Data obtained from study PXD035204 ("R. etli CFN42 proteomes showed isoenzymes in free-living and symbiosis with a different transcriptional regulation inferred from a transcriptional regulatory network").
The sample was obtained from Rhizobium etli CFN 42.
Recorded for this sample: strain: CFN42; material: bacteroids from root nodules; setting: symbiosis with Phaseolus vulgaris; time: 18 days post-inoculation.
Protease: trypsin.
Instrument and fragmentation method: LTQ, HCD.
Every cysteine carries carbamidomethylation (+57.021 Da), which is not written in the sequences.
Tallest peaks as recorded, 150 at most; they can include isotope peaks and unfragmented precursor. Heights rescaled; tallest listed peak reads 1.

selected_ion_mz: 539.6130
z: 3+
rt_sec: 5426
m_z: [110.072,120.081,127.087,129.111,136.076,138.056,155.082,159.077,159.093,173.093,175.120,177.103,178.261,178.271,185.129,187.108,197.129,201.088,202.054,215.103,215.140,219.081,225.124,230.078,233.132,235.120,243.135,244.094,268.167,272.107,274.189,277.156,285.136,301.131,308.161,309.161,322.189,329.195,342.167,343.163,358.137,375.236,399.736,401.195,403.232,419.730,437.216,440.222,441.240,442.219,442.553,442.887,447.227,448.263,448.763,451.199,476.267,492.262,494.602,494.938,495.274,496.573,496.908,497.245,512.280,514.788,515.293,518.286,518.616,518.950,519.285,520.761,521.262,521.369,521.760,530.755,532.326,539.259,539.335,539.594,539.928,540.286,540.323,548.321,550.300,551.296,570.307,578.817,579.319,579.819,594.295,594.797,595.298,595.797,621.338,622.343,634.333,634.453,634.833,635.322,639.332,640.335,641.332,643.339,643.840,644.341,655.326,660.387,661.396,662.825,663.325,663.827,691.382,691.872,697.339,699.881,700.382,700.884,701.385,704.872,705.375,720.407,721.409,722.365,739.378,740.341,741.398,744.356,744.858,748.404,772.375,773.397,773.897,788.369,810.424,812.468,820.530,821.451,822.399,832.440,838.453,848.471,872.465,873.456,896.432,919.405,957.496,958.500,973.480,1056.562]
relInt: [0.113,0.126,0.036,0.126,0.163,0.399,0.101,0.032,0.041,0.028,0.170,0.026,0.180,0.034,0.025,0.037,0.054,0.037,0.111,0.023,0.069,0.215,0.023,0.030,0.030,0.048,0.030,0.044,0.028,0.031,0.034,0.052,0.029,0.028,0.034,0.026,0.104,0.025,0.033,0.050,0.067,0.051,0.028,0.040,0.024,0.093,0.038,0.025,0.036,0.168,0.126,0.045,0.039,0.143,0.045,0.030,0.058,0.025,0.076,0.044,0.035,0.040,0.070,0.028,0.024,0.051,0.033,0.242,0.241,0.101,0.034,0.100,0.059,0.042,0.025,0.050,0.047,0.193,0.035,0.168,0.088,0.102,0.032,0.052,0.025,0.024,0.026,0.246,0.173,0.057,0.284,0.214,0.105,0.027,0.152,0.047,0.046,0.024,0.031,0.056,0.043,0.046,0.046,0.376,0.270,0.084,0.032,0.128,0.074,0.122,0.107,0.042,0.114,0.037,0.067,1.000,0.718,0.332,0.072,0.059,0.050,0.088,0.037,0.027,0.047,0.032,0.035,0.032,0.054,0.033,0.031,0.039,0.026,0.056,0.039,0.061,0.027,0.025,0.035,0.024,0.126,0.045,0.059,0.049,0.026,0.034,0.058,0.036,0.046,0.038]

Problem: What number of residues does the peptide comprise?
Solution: 13 residues.

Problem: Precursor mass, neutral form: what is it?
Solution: It is 1615.817 Da, since (m/z − 1.00728) × 3 gives that value.

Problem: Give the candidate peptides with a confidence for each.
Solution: AM[Oxidation]IEQRPDWVLSR (almost certain, 99%)

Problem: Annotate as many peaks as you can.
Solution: y_1+ = 175.120; y_3+ = 375.236; y_5+ = 660.387; y_7+ = 872.465; y_8++ = 514.788; y_9++ = 578.817; y_10++ = 643.339; y_11++ = 699.881; y_12++ = 773.397; b_2+ = 219.081; y_9-NH3++ = 570.307; y_10-H2O++ = 634.333; y_12-CH4SO++ = 741.398; b_2-CH4SO+ = 155.082; b_3-CH4SO+ = 268.167; QRPD internal = 497.245; W immonium = 159.093; y_8++ isotope = 515.293; y_9++ isotope = 579.319; y_9++ 2nd isotope = 579.819; y_10-H2O++ isotope = 634.833; y_10++ isotope = 643.840; y_10++ 2nd isotope = 644.341; y_5+ isotope = 661.396; y_11++ isotope = 700.382; y_11++ 2nd isotope = 700.884; y_11++ 3rd isotope = 701.385; y_12++ isotope = 773.897
Another precursor seems to contribute: NDQVALDFR, charge 2, m/z 539.27; its peaks: b_2+ = 230.078; y_2+ = 322.189; b_3+ = 358.137; y_3+ = 437.216; y_4+ = 550.300; y_5+ = 621.338; b_6+ = 641.332; y_6+ = 720.407; y_7+ = 848.471